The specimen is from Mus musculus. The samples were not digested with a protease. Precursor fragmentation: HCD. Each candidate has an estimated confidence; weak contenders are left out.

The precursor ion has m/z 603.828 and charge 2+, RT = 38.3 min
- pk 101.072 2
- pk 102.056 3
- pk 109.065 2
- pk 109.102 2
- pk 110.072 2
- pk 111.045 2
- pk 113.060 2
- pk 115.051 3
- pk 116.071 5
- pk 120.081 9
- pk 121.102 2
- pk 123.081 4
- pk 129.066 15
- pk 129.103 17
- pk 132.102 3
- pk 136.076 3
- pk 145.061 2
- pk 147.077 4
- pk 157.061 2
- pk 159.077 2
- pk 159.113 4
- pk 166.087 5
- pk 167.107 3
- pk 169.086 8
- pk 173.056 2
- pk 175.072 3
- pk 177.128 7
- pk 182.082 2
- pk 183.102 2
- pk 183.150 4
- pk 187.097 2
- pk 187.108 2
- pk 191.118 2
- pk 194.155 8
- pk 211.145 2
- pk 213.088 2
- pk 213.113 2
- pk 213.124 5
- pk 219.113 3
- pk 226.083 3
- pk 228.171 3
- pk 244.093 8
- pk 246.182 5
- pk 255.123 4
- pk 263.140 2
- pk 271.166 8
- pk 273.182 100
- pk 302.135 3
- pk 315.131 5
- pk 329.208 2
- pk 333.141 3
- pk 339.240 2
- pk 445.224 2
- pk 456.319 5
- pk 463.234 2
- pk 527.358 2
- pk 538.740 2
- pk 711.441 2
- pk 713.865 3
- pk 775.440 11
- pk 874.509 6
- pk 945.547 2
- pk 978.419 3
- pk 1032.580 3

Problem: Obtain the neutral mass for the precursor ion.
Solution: 1205.641 Da, i.e. (m/z − 1.00728) × 2.

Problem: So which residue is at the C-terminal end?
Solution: Valine [V].

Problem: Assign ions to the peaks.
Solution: [(147.077, "a2"), (157.061, "b2-H2O"), (175.072, "b2"), (228.171, "y2-H2O"), (244.093, "b3-H2O"), (246.182, "y2"), (315.131, "b4-H2O"), (333.141, "b4"), (456.319, "y4"), (527.358, "y5"), (711.441, "y7-CH4SO"), (775.440, "y7"), (874.509, "y8"), (945.547, "y9"), (1032.580, "y10")]

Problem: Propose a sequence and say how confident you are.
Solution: SSSAVTM(+15.99)APIKV
Match confidence: confident

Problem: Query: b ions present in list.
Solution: b2 and b4.